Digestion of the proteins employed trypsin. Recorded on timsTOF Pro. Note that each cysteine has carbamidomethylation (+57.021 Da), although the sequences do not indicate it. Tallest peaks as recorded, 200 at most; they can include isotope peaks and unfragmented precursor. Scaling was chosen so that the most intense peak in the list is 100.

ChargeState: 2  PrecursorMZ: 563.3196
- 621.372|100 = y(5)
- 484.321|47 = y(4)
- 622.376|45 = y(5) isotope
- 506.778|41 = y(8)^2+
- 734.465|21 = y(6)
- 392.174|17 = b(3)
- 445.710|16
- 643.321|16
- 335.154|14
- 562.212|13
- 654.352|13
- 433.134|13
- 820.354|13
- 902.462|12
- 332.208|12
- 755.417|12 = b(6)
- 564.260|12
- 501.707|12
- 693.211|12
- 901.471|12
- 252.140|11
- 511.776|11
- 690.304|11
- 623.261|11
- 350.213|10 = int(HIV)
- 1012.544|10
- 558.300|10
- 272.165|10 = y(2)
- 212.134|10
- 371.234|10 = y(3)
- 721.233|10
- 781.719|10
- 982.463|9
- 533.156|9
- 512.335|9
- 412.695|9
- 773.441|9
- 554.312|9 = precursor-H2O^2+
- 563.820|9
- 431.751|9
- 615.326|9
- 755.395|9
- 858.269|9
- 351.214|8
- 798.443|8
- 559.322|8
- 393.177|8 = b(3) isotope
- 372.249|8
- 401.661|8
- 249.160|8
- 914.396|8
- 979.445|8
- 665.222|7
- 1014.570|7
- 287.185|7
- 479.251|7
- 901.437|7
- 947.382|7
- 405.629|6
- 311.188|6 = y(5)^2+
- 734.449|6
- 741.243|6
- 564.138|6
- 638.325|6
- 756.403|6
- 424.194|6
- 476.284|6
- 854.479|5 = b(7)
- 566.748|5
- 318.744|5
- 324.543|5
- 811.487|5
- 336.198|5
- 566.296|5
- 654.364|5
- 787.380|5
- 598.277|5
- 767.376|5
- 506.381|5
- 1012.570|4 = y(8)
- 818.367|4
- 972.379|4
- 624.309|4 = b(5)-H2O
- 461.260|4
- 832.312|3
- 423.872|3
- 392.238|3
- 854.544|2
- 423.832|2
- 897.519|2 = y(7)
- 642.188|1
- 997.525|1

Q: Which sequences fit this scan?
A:
* LDYIHIVPR, probability 99%

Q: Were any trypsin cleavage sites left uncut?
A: Zero missed sites.

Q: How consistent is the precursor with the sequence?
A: Calc. m/z 563.3244, error -8.5 ppm.

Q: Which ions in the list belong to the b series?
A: b3, b6 and b7.